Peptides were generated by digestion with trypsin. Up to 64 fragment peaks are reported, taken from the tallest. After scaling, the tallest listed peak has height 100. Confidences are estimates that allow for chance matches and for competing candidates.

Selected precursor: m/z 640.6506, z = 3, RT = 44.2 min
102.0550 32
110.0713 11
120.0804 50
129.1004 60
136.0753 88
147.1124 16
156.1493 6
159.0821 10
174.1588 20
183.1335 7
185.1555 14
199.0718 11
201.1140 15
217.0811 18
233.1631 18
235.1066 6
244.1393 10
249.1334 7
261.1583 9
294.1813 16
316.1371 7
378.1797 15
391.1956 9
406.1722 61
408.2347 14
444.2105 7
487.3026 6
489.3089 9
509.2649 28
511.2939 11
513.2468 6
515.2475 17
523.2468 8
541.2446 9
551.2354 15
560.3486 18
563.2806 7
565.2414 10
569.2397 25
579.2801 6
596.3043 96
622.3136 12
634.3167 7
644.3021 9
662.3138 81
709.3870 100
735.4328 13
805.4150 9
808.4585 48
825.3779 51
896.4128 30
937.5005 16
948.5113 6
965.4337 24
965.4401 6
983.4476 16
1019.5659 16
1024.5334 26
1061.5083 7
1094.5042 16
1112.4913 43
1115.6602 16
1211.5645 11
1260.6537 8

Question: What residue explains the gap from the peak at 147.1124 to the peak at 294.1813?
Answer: It works out to 147.0689, which fits phenylalanine (F) (residue mass 147.0684).

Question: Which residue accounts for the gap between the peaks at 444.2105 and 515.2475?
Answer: A difference of 71.0370 is observed; it matches alanine (A), residue mass 71.0371.

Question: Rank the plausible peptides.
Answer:
- KDAEAFYASEVLSTNFK	almost certain, 99%

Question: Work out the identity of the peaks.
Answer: 709.3870 = y6+, 596.3043 = y5+, 136.0753 = Y immonium, 662.3138 = b6+, 825.3779 = b7+, 120.0804 = F immonium, 808.4585 = y7+, 1112.4913 = b10+, 102.0550 = E immonium, 896.4128 = b8+, 1024.5334 = y9+, 965.4337 = b9-H2O+, 217.0811 = int. SE, 515.2475 = b5+, 147.1124 = y1+, 937.5005 = y8+, 294.1813 = y2+, 983.4476 = b9+, 199.0718 = int. SE-H2O, 1211.5645 = b11+, 644.3021 = b6-H2O+, 391.1956 = y3-NH3+, 444.2105 = b4+, 634.3167 = a6+, 579.2801 = y5-NH3+, 235.1066 = int. YA

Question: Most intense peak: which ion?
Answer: The peak at m/z 709.3870 is the ion y6+, which here means the last 6 residues (LSTNFK), charge 1+.

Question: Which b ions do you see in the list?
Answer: b4, b5, b6, b7, b8, b9, b10 and b11.

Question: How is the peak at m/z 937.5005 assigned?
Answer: The peak at m/z 937.5005 is y8+: the last 8 residues (EVLSTNFK), charge 1+.

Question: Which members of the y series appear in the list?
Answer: y1, y2, y5, y6, y7, y8 and y9.